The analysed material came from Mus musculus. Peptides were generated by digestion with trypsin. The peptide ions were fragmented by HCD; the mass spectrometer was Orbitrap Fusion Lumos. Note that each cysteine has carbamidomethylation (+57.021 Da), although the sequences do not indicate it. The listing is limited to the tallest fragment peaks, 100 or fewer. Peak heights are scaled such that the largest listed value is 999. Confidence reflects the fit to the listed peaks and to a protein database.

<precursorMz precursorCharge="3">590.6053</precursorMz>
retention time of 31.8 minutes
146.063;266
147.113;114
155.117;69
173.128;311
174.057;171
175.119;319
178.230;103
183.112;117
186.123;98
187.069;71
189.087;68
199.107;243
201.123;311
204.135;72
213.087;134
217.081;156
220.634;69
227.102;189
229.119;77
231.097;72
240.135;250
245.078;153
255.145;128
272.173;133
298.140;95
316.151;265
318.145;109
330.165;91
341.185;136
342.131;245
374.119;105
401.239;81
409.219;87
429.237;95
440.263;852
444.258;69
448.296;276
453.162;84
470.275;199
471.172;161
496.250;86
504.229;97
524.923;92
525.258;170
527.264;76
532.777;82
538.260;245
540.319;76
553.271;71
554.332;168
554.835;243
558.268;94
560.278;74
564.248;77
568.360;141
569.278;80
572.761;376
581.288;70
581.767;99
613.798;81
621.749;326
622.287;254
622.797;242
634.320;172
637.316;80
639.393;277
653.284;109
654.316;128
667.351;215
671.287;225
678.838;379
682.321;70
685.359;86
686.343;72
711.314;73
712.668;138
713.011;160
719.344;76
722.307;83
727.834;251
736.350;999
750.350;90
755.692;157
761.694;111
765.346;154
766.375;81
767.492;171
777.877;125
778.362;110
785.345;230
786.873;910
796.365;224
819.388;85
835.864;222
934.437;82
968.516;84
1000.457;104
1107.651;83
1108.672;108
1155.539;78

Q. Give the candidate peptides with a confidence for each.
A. VTDLVHRES(ph)DEFSR
P(correct): 0.90

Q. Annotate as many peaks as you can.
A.
173.13 → a2
175.12 → y1
183.11 → b2-H2O
201.12 → b2
298.14 → b3-H2O
316.15 → b3
318.15 → y5-H2O^2
330.17 → internal-TDL
401.24 → a4
409.22 → y3
429.24 → b4
504.23 → y8-H3PO4^2
538.26 → y4
572.76 → y9-H3PO4^2
621.75 → y9^2
622.29 → y10-H3PO4^2
653.28 → y5
671.29 → y10^2
678.84 → y11-H3PO4^2
722.31 → y6-H3PO4
727.83 → y11^2
736.35 → y12-H3PO4^2
785.35 → y12^2
786.87 → y13-H3PO4^2
835.86 → y13^2

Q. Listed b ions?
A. b2, b3 and b4.